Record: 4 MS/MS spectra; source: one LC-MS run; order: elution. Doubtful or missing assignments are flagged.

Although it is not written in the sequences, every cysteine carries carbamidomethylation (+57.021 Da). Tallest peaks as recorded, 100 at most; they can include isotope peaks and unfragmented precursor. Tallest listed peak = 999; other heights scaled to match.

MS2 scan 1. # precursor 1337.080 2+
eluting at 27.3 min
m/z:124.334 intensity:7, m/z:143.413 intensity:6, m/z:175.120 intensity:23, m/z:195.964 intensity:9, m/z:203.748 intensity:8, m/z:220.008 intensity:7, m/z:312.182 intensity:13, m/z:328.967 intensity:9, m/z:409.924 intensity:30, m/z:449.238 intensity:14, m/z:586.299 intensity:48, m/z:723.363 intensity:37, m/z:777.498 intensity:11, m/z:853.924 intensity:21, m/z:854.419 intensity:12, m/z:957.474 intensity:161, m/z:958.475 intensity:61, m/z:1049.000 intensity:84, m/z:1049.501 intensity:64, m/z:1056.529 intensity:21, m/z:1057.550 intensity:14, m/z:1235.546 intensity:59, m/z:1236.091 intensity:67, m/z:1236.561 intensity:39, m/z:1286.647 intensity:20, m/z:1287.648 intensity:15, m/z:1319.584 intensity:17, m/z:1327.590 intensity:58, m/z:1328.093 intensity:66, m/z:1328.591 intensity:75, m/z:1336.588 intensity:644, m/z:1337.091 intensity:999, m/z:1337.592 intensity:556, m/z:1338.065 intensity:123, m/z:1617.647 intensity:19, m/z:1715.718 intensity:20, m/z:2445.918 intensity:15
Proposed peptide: SDEEDFQDEYKTEVPHHHHHR at M+1 (confidence 90%)
Calculated mass: 2671.1436 Da | Share of listed intensity explained: 89% | Order not shown by the fragments: S1-D2, E3-D5, F6-D8, E9-K11, T12-E13, P15-H16
Peak labels:
y1	175.120
y2	312.182
y3	449.238
y4	586.299
y5	723.363
y13^2	853.924
y13^2+i	854.419
y7	957.474
y7+i	958.475
y16^2	1049.000
y16^2+i	1049.501
y8	1056.529
y19^2	1235.546
y10	1286.647
y10+i	1287.648
precursor-H2O^2	1327.590
precursor-H2O^2+i	1328.093
precursor-H2O^2+2i	1328.591
precursor^2	1336.588
precursor^2+i	1337.091
precursor^2+2i	1337.592
b14	1715.718

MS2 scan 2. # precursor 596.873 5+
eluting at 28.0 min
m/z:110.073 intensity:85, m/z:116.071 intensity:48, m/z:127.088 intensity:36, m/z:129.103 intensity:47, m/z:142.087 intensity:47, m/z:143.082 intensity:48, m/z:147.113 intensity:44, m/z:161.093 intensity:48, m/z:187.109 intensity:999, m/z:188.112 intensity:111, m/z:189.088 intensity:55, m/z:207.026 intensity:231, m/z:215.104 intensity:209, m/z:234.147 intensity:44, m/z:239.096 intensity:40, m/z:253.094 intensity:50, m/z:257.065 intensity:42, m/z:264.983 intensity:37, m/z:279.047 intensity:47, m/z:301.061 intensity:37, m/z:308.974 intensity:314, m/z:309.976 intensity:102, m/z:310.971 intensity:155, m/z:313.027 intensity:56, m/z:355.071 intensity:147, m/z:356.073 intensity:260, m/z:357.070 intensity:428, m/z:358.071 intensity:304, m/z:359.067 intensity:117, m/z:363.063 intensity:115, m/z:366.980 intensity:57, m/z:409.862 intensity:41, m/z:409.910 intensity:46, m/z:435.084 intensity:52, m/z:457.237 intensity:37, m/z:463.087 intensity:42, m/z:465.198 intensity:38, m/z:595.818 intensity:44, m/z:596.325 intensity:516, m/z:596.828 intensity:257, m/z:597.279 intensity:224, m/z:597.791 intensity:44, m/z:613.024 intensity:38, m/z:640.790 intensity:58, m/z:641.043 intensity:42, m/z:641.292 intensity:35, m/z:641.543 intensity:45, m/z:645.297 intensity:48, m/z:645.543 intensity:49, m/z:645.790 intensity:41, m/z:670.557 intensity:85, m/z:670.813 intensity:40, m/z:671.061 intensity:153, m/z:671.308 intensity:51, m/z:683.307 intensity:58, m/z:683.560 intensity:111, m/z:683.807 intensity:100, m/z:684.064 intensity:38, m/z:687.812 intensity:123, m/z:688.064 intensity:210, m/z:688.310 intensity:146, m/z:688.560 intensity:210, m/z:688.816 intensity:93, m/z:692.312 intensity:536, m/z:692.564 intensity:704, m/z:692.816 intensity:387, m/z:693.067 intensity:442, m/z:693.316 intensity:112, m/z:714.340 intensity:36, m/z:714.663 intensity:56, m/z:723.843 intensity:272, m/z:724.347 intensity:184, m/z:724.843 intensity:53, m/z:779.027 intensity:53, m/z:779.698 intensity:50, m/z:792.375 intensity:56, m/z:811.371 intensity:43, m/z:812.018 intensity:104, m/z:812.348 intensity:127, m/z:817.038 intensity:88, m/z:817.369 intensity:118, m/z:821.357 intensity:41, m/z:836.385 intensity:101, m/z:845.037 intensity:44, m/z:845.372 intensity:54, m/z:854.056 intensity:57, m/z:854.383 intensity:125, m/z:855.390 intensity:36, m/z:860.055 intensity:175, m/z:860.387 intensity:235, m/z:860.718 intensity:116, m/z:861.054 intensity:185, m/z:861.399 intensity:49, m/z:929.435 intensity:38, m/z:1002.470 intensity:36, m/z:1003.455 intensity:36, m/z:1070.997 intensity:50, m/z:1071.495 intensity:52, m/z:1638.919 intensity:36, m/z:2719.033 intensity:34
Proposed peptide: DVSTENGHHFWSHPDREKEDEDVSK (confidence 99%)
Calculated mass: 2979.3020 Da | Share of listed intensity explained: 32% | Order not shown by the fragments: D1-V2, S3-T4, G7-H8, F10-S12, P14-K18, D20-E21, D22-V23
Peak labels:
imm(H)	110.073
y1-H2O	129.103
y1	147.113
a2	187.109
a2+i	188.112
b2	215.104
y2	234.147
y6	692.312
y17^3	714.340
y12^2	723.843
y12^2+i	724.347
y12^2+2i	724.843
y19^3	779.027
y13^2	792.375
y20^3	817.038
y20^3+i	817.369
y7	821.357
b21^3	845.037
b21^3+i	845.372
y21^3	860.055
y21^3+i	860.387
y21^3+2i	860.718
y21^3+3i	861.054
y16^2	1002.470
y17^2	1070.997
y17^2+i	1071.495

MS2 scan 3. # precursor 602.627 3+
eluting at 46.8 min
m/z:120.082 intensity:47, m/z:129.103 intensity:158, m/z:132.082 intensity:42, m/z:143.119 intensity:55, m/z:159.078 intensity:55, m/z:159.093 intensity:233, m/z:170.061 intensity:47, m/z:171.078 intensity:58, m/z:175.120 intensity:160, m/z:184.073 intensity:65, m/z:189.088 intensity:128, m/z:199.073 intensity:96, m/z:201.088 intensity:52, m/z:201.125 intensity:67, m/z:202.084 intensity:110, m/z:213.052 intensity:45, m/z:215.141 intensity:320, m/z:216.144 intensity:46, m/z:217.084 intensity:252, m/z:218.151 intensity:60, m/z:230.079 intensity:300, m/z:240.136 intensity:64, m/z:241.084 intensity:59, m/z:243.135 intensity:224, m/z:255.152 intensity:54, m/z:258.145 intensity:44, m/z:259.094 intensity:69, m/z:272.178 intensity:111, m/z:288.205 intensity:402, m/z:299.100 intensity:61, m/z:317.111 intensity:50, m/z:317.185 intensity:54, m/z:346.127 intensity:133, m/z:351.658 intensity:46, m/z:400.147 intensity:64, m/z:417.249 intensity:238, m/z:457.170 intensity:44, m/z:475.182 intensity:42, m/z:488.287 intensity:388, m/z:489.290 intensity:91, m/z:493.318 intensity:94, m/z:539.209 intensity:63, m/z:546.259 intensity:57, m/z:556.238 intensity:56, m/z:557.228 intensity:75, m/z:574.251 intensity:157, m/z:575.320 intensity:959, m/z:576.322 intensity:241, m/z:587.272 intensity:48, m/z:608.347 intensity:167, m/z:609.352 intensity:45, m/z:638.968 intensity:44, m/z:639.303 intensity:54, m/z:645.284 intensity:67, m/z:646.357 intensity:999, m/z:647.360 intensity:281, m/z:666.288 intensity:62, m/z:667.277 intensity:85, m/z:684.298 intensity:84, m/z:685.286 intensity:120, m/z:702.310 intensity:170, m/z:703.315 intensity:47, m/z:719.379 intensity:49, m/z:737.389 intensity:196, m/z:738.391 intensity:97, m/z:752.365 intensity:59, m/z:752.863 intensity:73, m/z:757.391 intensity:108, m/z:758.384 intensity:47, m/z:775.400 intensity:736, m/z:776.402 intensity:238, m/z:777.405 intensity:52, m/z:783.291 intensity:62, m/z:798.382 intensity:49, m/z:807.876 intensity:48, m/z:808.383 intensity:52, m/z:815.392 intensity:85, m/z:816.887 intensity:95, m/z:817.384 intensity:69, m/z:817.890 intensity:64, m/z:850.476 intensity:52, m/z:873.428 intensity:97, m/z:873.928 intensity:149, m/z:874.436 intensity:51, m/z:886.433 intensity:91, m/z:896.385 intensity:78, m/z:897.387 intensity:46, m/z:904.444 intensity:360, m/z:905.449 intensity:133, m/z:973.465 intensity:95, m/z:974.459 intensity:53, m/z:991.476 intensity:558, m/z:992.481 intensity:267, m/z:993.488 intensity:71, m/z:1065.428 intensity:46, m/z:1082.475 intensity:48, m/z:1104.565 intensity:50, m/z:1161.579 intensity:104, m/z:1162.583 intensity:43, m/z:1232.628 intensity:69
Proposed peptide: NN(deam)STGVAGLSEEASAELR (confidence 75%); or N(deam)NSTGVAGLSEEASAELR (confidence 25%)
These differ only in where the modification sits.
Peak labels, taking the likeliest candidate:
internal-TG	159.078
internal-ST-H2O	171.078
y1	175.120
internal-ST	189.088
internal-SE-H2O	199.073
internal-EA	201.088
internal-LS	201.125
a2	202.084
b2-NH3	213.052
internal-EL-CO	215.141
internal-EL-CO+i	216.144
internal-SE	217.084
b2	230.079
internal-TGV-H2O	240.136
internal-EE-H2O	241.084
internal-EL	243.135
internal-TGV	258.145
internal-EE	259.094
y2	288.205
b3-H2O	299.100
b3	317.111
internal-SEE	346.127
b4-H2O	400.147
y3	417.249
b5-H2O	457.170
b5	475.182
y4	488.287
y4+i	489.290
a6	546.259
b6-H2O	556.238
b6-NH3	557.228
b6	574.251
y5	575.320
y5+i	576.322
b7	645.284
y6	646.357
y6+i	647.360
b8-H2O	684.298
b8-NH3	685.286
b8	702.310
b8+i	703.315
y7-H2O	757.391
y7	775.400
y7+i	776.402
y7+2i	777.405
b9	815.392
y8-H2O	886.433
y8	904.444
y8+i	905.449
y9-H2O	973.465
y9	991.476
y9+i	992.481
y9+2i	993.488
y10	1104.565
y11	1161.579
y11+i	1162.583
y12	1232.628

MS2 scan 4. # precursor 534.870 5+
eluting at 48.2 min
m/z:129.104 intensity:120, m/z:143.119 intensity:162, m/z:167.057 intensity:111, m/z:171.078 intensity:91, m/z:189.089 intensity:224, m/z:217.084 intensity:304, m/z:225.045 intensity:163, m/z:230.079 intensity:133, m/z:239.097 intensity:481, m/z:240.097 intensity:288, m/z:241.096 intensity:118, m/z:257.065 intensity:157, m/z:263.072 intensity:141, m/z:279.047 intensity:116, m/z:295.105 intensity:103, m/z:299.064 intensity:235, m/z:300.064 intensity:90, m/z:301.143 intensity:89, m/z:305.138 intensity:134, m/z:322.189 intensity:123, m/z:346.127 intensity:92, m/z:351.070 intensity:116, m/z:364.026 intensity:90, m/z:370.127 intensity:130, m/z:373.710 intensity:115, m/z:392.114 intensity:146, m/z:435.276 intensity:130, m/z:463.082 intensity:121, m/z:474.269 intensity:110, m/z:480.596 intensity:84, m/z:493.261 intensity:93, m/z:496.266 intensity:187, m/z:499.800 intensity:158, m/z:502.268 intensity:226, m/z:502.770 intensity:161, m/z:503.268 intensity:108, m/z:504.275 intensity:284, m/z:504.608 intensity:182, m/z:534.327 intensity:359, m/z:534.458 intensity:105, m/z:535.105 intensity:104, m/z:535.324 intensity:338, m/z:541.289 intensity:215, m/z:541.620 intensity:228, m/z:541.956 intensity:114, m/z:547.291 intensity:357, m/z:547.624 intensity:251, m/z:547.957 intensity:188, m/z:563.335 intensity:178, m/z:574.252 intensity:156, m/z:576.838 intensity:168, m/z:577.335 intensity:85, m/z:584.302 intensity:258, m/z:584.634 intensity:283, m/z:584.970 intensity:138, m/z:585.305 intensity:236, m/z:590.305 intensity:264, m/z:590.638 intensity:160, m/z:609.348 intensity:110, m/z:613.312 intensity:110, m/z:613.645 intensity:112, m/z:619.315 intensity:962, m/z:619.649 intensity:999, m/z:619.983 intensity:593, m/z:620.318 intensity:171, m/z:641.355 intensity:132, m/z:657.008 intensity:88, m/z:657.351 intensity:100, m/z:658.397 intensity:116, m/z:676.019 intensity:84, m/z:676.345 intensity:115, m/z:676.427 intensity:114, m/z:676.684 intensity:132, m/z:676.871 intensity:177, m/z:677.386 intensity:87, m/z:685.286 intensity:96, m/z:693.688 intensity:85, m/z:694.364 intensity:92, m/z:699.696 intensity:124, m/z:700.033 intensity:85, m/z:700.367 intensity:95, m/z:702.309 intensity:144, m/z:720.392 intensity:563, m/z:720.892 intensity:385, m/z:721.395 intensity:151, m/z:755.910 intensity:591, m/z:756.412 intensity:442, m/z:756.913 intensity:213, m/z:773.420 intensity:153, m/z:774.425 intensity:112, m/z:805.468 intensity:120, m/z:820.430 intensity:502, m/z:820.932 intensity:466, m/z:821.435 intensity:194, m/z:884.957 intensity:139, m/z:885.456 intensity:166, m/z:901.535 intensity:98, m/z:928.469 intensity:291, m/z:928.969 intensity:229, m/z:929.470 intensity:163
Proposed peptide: N(deam)NSTGVAGLSEEASAELRHHLHSPR (confidence 70%); or NN(deam)STGVAGLSEEASAELRHHLHSPR (confidence 30%)
These differ only in where the modification sits.
Peak labels, taking the likeliest candidate:
internal-ST-H2O	171.078
internal-ST	189.089
internal-SE	217.084
b2	230.079
internal-SEE	346.127
y6^2	373.710
y12^3	480.596
y4	496.266
y13^3	504.275
y13^3+i	504.608
y14^3	547.291
y14^3+i	547.624
y14^3+2i	547.957
b6	574.252
y9^2	576.838
y9^2+i	577.335
y15^3	590.305
y15^3+i	590.638
y5	609.348
y16^3	619.315
y16^3+i	619.649
y16^3+2i	619.983
y16^3+3i	620.318
y10^2	641.355
y17^3	657.008
y18^3	676.019
y11^2	676.871
b8-NH3	685.286
y19^3	699.696
y19^3+i	700.033
y19^3+2i	700.367
b8	702.309
y12^2	720.392
y12^2+i	720.892
y12^2+2i	721.395
y13^2	755.910
y13^2+i	756.412
y13^2+2i	756.913
y14^2	820.430
y14^2+i	820.932
y14^2+2i	821.435
y15^2	884.957
y15^2+i	885.456
y16^2	928.469
y16^2+i	928.969
y16^2+2i	929.470

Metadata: The sample was obtained from Homo sapiens. Digest: trypsin. Fragment ions were generated by HCD.